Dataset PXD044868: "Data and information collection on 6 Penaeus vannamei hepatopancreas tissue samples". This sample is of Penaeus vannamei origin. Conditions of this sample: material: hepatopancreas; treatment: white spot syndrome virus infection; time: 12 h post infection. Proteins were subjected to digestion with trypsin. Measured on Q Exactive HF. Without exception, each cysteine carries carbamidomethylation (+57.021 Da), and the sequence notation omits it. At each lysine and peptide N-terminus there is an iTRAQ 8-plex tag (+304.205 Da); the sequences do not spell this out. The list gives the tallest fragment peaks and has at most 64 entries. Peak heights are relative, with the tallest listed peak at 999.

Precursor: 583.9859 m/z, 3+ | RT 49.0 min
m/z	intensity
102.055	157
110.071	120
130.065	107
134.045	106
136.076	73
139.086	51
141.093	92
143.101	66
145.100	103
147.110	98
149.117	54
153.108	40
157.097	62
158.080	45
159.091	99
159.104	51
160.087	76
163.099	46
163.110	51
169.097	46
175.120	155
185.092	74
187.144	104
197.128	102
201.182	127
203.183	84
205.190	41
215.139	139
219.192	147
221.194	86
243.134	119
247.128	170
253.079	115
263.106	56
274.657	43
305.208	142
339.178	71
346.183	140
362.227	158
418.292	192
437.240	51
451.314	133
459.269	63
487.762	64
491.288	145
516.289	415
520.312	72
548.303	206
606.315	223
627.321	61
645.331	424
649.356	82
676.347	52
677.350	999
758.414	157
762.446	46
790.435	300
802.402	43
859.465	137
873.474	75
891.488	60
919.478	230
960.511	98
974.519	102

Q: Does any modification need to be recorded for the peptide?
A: No reportable modification.

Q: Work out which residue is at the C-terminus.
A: R, that is, arginine.

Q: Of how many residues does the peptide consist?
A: 13 residues long.

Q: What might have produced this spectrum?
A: {"GWEITTIEGLGNR": "99%"}

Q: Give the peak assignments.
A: imm. E at 102.055, imm. W at 159.091, y1 at 175.120, IT-CO internal at 187.144, IT-H2O internal at 197.128, IT internal at 215.139, EI internal at 243.134, y3 at 346.183, b1 at 362.227, y4 at 459.269, y5 at 516.289, a2 at 520.312, b2 at 548.303, y6-H2O at 627.321, y6 at 645.331, a3 at 649.356, b3 at 677.350, y7 at 758.414, a4 at 762.446, b4 at 790.435, y8 at 859.465, b5-H2O at 873.474, b5 at 891.488, y9 at 960.511, b6-H2O at 974.519

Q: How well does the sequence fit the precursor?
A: The error is -0.3 ppm, given a calculated m/z of 583.9861.